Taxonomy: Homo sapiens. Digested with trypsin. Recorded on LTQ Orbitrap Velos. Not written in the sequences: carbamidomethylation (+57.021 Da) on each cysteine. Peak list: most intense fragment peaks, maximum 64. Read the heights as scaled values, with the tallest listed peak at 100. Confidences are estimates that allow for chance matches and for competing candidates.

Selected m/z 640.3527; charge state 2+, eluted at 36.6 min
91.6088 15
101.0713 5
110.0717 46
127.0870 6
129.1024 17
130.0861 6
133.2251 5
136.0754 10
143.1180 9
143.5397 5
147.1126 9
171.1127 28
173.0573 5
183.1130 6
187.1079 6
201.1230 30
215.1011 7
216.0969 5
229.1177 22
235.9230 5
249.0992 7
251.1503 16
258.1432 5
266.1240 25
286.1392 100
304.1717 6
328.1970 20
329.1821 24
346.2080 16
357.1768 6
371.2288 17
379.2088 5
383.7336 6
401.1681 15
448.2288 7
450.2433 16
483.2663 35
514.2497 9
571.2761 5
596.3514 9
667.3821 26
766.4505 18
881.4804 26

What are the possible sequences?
{"LGDLDVALHQAK": "99%"}

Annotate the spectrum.
101.0713 immonium Q
110.0717 immonium H
129.1024 y(1)-H2O
130.0861 y(1)-NH3
143.1180 a(2)
147.1126 y(1)
171.1127 b(2)
173.0573 int(GD)
187.1079 int(DV-CO)
201.1230 y(2)-NH3
215.1011 int(DV)
229.1177 int(DL)
251.1503 int(LH)
258.1432 a(3)
266.1240 int(HQ)
286.1392 b(3)
328.1970 y(3)-H2O
329.1821 y(3)-NH3
346.2080 y(3)
379.2088 int(LHQ)
383.7336 y(7)++
401.1681 int(GDLD)
450.2433 int(ALHQ)
483.2663 y(4)
514.2497 b(5)
596.3514 y(5)
667.3821 y(6)
766.4505 y(7)
881.4804 y(8)

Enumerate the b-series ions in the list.
b2, b3 and b5.

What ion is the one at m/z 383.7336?
The ion y(7)++ accounts for m/z 383.7336: the last 7 residues (VALHQAK), charge 2+.

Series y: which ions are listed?
y1, y3, y4, y5, y6, y7 and y8.

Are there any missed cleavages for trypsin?
No missed cleavages.